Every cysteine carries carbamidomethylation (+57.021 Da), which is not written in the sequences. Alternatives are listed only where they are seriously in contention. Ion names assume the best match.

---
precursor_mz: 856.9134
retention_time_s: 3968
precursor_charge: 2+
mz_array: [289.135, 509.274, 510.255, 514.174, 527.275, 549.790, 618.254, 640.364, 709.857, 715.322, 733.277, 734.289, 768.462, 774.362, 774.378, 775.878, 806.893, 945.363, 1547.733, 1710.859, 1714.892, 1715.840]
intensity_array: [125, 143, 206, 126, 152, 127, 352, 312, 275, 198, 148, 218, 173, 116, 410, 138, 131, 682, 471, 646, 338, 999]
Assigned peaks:
  618.254 y5
  733.277 y6 +N[+0.9840]
  945.363 y8 +PD
  715.322 y12^2
  527.275 b5
  640.364 b6 +L
  768.462 b7 +K
  709.857 b13^2
  1547.733 b14 +E
  774.378 b14^2
  509.274 b5-H2O
  510.255 b5-NH3
Assignment: LGIQDLKPDN[+0.9840]ADHEF
Assignment confidence: 0.98
Elemental formula: C75H113N19O27; Precursor mass error: +4.0 ppm; Cleavages seen: 8 of 14; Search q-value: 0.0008; Observed mass: 1711.812 Da; Stretches of unproven order: L1-I3, Q4-D5, P8-D9, A11-H13

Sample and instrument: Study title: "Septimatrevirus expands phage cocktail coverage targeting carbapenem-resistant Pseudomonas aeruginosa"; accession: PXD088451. Protease: trypsin. The data come from timsTOF HT.